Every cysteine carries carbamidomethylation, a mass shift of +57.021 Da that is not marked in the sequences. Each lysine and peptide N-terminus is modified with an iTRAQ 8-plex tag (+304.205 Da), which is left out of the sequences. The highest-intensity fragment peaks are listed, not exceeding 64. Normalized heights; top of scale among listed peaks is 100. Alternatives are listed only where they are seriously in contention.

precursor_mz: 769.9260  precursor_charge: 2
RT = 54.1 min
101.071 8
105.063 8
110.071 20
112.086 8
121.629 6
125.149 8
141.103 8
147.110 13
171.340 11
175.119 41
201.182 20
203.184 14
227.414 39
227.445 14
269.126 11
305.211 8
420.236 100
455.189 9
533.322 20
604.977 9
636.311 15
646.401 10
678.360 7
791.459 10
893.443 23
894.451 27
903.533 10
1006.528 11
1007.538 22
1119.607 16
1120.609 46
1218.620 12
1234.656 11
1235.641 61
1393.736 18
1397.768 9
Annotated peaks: 101.071 -> Q immonium, 112.086 -> R-NH3 immonium, 175.119 -> y1, 305.211 -> tag ion, 420.236 -> b1, 533.322 -> b2, 636.311 -> y5, 646.401 -> b3, 893.443 -> y8, 903.533 -> b6, 1006.528 -> y9, 1119.607 -> y10
Peptide: DLLGSIFGQER (99%)
Precursor neutral mass: 1537.837 Da; Residues whose order the peaks leave open: G4-I6, F7-E10

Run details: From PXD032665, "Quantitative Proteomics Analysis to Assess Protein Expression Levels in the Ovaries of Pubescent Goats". The biological material was derived from Capra hircus. Sample conditions: strain: Anhui white goat; material: ovary; itraq mix: prepubertal and pubertal ovaries. enzyme=trypsin. Spectrometer: Q Exactive HF.